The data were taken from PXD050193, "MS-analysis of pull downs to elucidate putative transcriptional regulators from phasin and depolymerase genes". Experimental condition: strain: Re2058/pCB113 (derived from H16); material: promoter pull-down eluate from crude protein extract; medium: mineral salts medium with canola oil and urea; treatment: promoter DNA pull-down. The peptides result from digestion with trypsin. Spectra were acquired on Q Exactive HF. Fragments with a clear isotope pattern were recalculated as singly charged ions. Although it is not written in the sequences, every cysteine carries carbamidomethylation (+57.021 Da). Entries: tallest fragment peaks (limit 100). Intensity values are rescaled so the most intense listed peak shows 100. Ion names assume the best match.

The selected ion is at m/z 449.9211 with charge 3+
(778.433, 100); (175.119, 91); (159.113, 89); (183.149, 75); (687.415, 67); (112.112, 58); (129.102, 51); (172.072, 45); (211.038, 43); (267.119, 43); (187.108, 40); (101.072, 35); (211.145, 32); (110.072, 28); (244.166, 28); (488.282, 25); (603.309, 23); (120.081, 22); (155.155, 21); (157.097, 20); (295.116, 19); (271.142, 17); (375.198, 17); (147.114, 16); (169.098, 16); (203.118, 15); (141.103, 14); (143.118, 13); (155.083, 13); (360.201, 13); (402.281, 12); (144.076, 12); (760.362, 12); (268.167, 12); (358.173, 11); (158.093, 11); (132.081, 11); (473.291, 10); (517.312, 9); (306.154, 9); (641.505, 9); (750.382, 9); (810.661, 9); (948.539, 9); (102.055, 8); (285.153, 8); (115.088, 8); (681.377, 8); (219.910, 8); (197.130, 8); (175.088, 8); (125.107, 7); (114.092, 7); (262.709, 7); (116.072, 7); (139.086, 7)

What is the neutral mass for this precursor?
M = (m/z − 1.00728) × 3 = 1346.741 Da.

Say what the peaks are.
175.119,y1
360.201,y3
681.377,y6
778.433,y7
948.539,y9
187.108,b2
158.093,y1-NH3
169.098,b2-H2O
268.167,b3-H2O
159.113,a2
271.142,int VNG
306.154,int PAH
358.173,int SVNG
101.072,imm(Q)
110.072,imm(H)

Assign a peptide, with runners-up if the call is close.
VSVNGLPAHIGQR
Probability correct: 0.99

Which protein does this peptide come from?
Pseudouridine synthase (H16_A2309, Q0K9B6), residues 250 to 262.